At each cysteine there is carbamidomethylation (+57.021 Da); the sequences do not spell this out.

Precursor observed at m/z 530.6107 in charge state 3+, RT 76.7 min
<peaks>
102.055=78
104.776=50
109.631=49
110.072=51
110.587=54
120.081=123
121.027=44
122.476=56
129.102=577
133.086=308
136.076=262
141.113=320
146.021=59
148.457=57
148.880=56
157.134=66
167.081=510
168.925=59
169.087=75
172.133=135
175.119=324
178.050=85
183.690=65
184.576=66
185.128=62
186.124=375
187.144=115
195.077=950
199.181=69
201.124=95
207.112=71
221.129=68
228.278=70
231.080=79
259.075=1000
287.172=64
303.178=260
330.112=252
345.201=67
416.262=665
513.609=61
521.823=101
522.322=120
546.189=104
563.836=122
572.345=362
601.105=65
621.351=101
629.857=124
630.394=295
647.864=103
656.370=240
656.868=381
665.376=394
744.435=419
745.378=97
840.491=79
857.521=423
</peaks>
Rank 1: Q(deam)MADTGKLNTLLQR
Conf.: medium, 80%
Alternatives: QMADTGKLNTLLQR as its M+1 isotope (very low, 5%)
Deamidation and a 13C precursor both add about 1 Da.
From protein: Heterogeneous nuclear ribonucleoprotein U (HNRNPU, Q00839) | Protein positions: 545-558 | Species: Homo sapiens | Neutral mass: 1588.810 Da
Explained peaks for the leading candidate:
y_3: 416.262
y_7: 857.521
y_6: 744.435
y_12^2: 665.376
y_12-17^2: 656.868
y_10^2: 572.345
y_1: 175.119
y_5: 630.394
y_2: 303.178
y_12-18^2: 656.370
y_11^2: 629.857
y_10-17^2: 563.836
y_9^2+i: 522.322
y_11-17^2: 621.351
y_9^2: 521.823
y_7-17: 840.491
a_1: 102.055
int. TGK: 287.172

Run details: In terms of species, the sample is from Homo sapiens. Triple SILAC Kit225 lysates combined, anti-pTyr (4G10, p-Tyr-100) immunoprecipitation, SDS-PAGE slices, in-gel trypsin digestion, optional TiO2 phosphopeptide enrichment; nano-LC C18 140-min gradient, Q Exactive DDA HCD. Recorded for this sample: strain: Kit225; material: T-cells; silac mix: unstimulated (light), IL-2 5 min (medium), IL-15 5 min (heavy); method: triple SILAC, Q Exactive; extract: phosphotyrosine immunoprecipitation. The proteins had been digested by trypsin. Precursors were fragmented using HCD.